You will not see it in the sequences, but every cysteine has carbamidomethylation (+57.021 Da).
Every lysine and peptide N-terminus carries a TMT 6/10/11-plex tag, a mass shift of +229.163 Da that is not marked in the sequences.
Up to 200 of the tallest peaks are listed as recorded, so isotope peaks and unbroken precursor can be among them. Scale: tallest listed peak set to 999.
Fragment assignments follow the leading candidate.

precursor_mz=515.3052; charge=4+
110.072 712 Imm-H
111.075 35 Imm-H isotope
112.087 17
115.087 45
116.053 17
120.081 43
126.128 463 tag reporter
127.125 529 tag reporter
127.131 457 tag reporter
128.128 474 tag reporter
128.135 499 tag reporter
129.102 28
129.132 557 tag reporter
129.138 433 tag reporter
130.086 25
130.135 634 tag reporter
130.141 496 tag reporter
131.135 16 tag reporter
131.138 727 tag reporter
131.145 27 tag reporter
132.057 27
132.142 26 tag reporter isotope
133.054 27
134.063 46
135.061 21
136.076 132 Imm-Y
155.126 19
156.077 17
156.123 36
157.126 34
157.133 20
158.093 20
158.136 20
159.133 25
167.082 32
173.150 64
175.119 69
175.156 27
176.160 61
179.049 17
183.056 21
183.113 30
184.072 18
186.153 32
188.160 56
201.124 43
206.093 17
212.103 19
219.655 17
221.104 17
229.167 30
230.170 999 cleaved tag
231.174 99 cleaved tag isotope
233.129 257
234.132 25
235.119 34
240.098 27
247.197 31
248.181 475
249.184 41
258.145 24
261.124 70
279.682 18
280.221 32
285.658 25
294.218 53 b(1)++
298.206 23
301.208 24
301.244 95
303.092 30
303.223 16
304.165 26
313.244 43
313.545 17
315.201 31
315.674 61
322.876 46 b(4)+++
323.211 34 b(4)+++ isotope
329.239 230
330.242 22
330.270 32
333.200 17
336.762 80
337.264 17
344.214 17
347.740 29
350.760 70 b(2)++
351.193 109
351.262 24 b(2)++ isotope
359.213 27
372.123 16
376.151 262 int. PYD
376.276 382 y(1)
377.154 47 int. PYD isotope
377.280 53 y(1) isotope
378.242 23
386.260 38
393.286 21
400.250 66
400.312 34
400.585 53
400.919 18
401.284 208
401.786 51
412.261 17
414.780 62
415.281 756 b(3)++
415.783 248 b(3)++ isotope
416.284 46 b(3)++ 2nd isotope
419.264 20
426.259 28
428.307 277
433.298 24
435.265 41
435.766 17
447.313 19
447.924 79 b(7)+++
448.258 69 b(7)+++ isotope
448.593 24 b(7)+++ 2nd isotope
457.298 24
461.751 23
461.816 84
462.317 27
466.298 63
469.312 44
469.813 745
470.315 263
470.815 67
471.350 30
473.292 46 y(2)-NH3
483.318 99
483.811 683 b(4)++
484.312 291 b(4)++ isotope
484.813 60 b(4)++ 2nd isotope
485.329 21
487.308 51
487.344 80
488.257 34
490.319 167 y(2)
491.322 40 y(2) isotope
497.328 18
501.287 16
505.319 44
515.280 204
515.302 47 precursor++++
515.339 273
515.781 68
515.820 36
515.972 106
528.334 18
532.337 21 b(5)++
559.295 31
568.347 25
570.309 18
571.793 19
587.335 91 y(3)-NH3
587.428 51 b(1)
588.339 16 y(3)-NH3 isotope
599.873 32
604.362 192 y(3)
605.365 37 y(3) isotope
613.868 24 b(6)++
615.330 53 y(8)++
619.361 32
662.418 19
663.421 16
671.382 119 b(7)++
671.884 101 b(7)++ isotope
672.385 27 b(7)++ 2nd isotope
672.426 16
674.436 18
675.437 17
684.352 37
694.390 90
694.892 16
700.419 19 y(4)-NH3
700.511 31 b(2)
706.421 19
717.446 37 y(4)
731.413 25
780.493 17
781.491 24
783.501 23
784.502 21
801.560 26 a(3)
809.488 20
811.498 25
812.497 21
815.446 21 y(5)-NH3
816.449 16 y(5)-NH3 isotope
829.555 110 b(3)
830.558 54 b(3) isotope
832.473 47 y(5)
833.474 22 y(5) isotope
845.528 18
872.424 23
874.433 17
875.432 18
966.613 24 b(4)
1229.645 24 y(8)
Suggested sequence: KLEHPYDINNK
P(correct): 99%
Lower-ranked matches: -
PTMs: only the fixed ones; Chemical formula: C85[13C]12H155N20[15N]3O25; Monoisotopic mass: 2057.1878 Da; Mass error: +1.9 ppm; Cleavages seen: 10 of 10; Protein: Reticulocyte-binding protein homolog 5 (RH5, Q8IFM5); Protein positions: 237-247; Species: Plasmodium falciparum

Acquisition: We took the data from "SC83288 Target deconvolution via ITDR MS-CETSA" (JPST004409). Species of origin: Plasmodium falciparum. Experimental condition: run type: fraction series; material: live cells; treatment: SC83288 dose series and vehicle (DMSO); thermal challenge temperature: 37 °C; TMT channels: 10-point SC83288 concentration range and DMSO; fraction: 8. Digestion enzyme: trypsin. Fragment spectra were generated by HCD and measured on Q Exactive.